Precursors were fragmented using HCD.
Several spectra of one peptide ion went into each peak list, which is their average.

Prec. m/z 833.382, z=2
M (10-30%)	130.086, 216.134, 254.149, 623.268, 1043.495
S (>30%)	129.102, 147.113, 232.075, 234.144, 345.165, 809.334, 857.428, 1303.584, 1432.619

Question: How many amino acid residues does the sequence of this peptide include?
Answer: Number of residues: 14.

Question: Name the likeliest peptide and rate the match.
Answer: AC[Carbamidomethyl]LIQRDGEMEESK
Est. probability: 99%
Could also be: n/a

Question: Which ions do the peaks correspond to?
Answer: {"y1": 147.113, "y2": 234.144, "y5": 623.268, "y7": 809.334, "b2": 232.075, "b7": 857.428, "b9": 1043.495, "b11": 1303.584, "b12": 1432.619, "y1-H2O": 129.102, "y1-NH3": 130.086, "y2-H2O": 216.134}

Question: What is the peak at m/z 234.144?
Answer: The identity of the m/z 234.144 peak is y2: the last 2 residues (SK), charge 1+.

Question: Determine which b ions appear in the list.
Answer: b2, b7, b9, b11 and b12.

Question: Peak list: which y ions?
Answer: y1, y2, y5 and y7.